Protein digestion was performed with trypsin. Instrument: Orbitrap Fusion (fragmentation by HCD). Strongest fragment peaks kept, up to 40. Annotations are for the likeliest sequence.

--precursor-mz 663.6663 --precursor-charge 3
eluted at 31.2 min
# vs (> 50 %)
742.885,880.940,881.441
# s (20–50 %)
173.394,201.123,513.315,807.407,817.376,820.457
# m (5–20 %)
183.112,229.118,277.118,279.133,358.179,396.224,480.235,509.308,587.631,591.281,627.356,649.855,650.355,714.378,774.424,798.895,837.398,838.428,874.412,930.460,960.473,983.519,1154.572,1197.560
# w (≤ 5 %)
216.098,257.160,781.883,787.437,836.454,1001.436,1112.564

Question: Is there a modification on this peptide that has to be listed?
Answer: No, nothing to report.

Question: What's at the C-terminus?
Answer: Residue: arginine (R).

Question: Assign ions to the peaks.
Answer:
ion	m/z
y5	513.315
y5²⁺	257.160
y6	627.356
y7	774.424
y12²⁺	649.855
y13²⁺	714.378
y14²⁺	742.885
y15²⁺	807.407
y16²⁺	880.940
y16³⁺	587.631
y17²⁺	930.460
b2	229.118
y15-NH3²⁺	798.895
b3-H2O	358.179
b9-H2O	1001.436
b11-H2O	1197.560
a2	201.123
internal FE	277.118
internal NPAI	396.224
y12²⁺ M+1	650.355
y16²⁺ M+1	881.441

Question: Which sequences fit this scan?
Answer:
  EVFEGEDRGPVFNPAIGR: 99%